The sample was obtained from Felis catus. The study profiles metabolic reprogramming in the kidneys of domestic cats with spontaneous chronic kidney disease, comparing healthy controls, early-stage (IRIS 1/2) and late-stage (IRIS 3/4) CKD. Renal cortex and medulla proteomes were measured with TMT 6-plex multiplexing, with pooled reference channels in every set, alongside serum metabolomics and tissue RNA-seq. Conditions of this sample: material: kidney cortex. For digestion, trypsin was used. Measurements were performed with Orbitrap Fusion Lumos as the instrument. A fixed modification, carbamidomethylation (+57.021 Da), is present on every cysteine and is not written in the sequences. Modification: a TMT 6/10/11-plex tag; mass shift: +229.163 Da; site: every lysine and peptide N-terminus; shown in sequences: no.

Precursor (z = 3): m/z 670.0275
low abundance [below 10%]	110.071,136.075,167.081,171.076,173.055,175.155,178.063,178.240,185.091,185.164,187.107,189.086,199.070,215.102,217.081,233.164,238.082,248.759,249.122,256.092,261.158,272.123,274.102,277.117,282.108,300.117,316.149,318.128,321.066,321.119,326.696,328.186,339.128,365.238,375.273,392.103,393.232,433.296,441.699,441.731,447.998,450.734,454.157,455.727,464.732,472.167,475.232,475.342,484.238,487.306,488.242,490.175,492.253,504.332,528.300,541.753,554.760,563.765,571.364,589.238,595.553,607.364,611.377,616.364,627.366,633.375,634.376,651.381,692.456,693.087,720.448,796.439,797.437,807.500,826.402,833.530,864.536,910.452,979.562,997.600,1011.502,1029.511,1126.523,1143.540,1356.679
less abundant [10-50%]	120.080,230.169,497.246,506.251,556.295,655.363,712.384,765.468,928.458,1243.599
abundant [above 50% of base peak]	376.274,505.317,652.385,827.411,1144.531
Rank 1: YYVGDTTDVLFEK (99%)
Calculated mass: 2007.0607 Da
Precursor error: +0.0 ppm
Intensity explained: 79%
Bonds covered: 12 of 12
Source protein: 3-hydroxyanthranilate 3,4-dioxygenase (HAAO, A0ABI7XLV2)
Organism: Felis catus
Measured neutral mass: 2007.061 Da
Fragment assignments:
120.080 → imm. F
136.075 → imm. Y
173.055 → GD internal
187.107 → DV-CO internal
189.086 → DT-CO internal
199.070 → DT-H2O internal
215.102 → DV internal
217.081 → DT internal
230.169 → whole tag
233.164 → LF-CO internal
249.122 → FE-CO internal
256.092 → GDT-H2O internal
261.158 → LF internal
272.123 → VGD internal
274.102 → GDT internal
277.117 → FE internal
300.117 → DTT-H2O internal
316.149 → TDV internal
318.128 → DTT internal
326.696 → y3 2+
328.186 → DVL internal
365.238 → a1
376.274 → y1
393.232 → b1
487.306 → y2-H2O
505.317 → y2
528.300 → a2
556.295 → b2
627.366 → a3
634.376 → y3-H2O
652.385 → y3
655.363 → b3
712.384 → b4
765.468 → y4
827.411 → b5
864.536 → y5
910.452 → b6-H2O
928.458 → b6
979.562 → y6
1011.502 → b7-H2O
1029.511 → b7
1126.523 → b8-H2O
1144.531 → b8
1243.599 → b9
1356.679 → b10